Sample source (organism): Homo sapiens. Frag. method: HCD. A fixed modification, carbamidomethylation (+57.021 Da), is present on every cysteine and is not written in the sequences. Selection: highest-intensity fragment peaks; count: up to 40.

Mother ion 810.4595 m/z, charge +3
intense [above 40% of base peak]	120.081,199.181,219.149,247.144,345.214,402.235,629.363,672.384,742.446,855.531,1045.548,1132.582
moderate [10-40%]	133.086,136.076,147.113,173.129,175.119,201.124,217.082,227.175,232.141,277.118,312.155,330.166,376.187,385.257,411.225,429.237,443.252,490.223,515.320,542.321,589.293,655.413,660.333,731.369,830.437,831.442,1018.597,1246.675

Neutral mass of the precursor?
By the relation M = (m/z − 1.00728) × 3, M is 2428.357 Da.

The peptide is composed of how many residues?
Peptide length = 23 residues.

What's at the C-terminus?
K = lysine.

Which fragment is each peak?
m/z 402.235: y4
m/z 199.181: a2
m/z 742.446: y7
m/z 855.531: y8
m/z 629.363: y6
m/z 345.214: y3
m/z 330.166: ISE internal
m/z 227.175: b2
m/z 515.320: y5
m/z 1246.675: y12
m/z 136.076: imm. Y
m/z 201.124: IS internal
m/z 443.252: b4
m/z 312.155: ISE-H2O internal
m/z 217.082: SE internal
m/z 173.129: IS-CO internal
m/z 429.237: SELV internal
m/z 147.113: y1
m/z 1018.597: y9

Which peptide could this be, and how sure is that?
IISELVQTVSLGGNYLLNIGPTK
Match probability: 98%

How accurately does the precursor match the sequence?
The expected m/z is 810.4599, making the error -0.4 ppm.

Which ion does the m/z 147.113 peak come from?
The peak at m/z 147.113 is y1: the last residue (K), charge 1+.